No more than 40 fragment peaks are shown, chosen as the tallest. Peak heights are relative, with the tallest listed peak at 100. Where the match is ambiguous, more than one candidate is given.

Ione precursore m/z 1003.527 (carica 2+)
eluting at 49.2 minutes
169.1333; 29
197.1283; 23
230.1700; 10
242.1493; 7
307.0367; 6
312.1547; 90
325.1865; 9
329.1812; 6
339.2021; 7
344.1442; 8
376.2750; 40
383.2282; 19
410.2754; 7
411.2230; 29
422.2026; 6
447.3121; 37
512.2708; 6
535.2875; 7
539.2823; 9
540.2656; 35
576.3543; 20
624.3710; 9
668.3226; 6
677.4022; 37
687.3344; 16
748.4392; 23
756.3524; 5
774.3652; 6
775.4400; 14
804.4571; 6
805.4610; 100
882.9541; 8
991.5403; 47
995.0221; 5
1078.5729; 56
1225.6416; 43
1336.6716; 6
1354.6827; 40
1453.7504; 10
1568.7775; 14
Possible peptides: {"AGIPVDVEFSWGATEAK[TMT6plex]": 0.99}
Chemical formula: C89[13C]4H141N20[15N]O28
Explained intensity: 86%
Bonds covered: 14 of 16
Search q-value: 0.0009
Observed mass: 2005.039 Da
Order not fixed by the main ion series: A1-I3
Peak labels:
ion	m/z
y1	376.2750
y2	447.3121
y3	576.3543
y4	677.4022
y5	748.4392
y6	805.4610
y7	991.5403
y8	1078.5729
y9	1225.6416
y10	1354.6827
y11	1453.7504
y12	1568.7775
y14++	882.9541
b3	242.1493
b4	339.2021
y10-H2O	1336.6716
b6-H2O	535.2875
internal PV-CO	169.1333
internal PV	197.1283
internal PVD	312.1547
internal DVE	344.1442
internal PVDV	411.2230
internal PVDVE	540.2656
internal PVDVEF	687.3344
tag ion	230.1700

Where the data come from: The sample was prepared from Oceanidesulfovibrio marinus. Cells lysed by sonication in 8 M urea; reduced, alkylated, trypsin digested; TMT labelled, pooled; high-pH reverse-phase fractionation; nanoLC-MS/MS on Q Exactive Plus, NSI positive mode, data-dependent acquisition. Conditions of this sample: run type: fraction series; strain: CS1; material: cells. The digest was prepared with trypsin. The spectra come from Q Exactive Plus, and fragmentation was by HCD.